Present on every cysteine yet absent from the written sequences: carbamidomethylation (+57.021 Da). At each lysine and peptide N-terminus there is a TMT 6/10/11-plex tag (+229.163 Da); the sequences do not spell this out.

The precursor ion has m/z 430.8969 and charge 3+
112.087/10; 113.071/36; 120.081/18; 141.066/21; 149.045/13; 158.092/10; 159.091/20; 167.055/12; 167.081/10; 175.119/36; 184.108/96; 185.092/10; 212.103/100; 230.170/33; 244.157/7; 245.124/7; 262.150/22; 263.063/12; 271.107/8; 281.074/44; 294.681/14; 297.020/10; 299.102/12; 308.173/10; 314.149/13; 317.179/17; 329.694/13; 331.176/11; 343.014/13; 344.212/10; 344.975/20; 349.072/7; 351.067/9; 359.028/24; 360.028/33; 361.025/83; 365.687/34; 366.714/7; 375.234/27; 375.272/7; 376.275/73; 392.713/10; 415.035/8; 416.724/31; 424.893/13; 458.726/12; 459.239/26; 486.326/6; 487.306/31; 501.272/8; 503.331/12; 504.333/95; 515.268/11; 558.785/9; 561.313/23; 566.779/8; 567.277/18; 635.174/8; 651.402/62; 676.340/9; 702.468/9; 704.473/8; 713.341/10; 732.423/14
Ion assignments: 175.119 = y1 +R, 262.150 = y2 +S, 375.234 = y3 +L, 561.313 = y4 +W, 676.340 = y5 +D, 416.724 = y6^2+ +R, 344.212 = b1 +N, 459.239 = b2 +D, 308.173 = b3^2+ +R, 365.687 = b4^2+ +D, 458.726 = b5^2+ +W, 515.268 = b6^2+ +L, 558.785 = b7^2+ +S, 158.092 = y1-NH3, 245.124 = y2-NH3, 713.341 = b4-NH3, 424.893 = parent-H2O^3+, 112.087 = imm R-NH3, 159.091 = imm W, 230.170 = tag ion
Match: NDRDWLSR
Certainty: very high
Modifications: only the fixed ones; Backbone bonds with an ion: 7 of 7; Source protein: succinate dehydrogenase (DQK91_19490, A0A6P1ZEP4); Protein positions: 558-565; Species: Oceanidesulfovibrio marinus; Observed mass: 1289.669 Da

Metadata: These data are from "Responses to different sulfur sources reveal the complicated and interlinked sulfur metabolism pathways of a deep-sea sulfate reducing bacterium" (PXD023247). Sample species: Oceanidesulfovibrio marinus. Enzyme: trypsin. Fragment spectra were generated by HCD and measured on Q Exactive Plus.